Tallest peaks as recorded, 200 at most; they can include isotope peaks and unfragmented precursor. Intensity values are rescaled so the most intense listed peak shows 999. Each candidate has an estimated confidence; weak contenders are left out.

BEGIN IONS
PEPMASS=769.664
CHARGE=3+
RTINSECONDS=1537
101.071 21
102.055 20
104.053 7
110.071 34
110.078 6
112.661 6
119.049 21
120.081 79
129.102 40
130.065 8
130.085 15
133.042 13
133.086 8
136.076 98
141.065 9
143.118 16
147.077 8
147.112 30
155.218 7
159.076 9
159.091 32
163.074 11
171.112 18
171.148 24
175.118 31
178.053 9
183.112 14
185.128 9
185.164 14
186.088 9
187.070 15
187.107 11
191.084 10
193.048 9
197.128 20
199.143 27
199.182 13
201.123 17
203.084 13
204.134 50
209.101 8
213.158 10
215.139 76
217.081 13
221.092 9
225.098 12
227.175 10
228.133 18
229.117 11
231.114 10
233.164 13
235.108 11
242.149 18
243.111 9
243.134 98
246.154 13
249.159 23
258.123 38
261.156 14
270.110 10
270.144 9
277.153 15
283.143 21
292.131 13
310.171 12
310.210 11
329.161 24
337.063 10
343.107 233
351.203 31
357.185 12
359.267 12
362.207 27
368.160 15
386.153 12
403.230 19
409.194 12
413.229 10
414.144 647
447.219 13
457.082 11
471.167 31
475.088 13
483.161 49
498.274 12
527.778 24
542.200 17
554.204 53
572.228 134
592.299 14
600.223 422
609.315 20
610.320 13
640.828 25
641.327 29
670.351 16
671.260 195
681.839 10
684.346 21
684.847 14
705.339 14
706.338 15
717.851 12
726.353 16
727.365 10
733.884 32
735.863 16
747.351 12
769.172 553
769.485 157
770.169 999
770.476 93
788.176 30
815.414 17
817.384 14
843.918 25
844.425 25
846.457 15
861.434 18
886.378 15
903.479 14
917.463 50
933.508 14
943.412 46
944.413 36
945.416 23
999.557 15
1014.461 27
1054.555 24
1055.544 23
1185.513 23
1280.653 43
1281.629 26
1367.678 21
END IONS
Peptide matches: {"LEIGEQM[Oxidation]M[Oxidation]ASGNAGC[Carbamidomethyl]NNFFGK": 0.90}
Chemical formula: C95H147N27O34S3 | Share of listed intensity explained: 12% | Bonds covered: 12 of 20 | Protein match: Heat shock protein HslJ (VC_1663, Q9KRH9) | Residues: 61-81 | Measured neutral mass: 2305.970 Da | Stretches of unproven order: L1-E2, I3-Q6, M8-S10, G11-N12
Assigned peaks: 147.112 [y1+], 204.134 [y2+], 351.203 [y3+], 498.274 [y4+], 726.353 [y6+], 886.378 [y7+], 943.412 [y8+], 1014.461 [y9+], 1185.513 [y11+], 243.134 [b2+], 670.351 [b6+], 817.384 [b7+], 129.102 [y1-H2O+], 130.085 [y1-NH3+], 187.107 [y2-NH3+], 215.139 [a2+], 101.071 [immonium Q], 102.055 [immonium E], 104.053 [immonium M], 120.081 [immonium F], 133.042 [immonium C(cam)], 944.413 [y8+ M+1], 945.416 [y8+ M+2]

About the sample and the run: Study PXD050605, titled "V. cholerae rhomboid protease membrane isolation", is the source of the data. The sample was taken from Vibrio cholerae O1 biovar El Tor str. N16961. The sample: strain: N16961; material: membrane fraction; fraction: gel band 10. Protein cleavage by trypsin. Spectrometer: Orbitrap Fusion Lumos.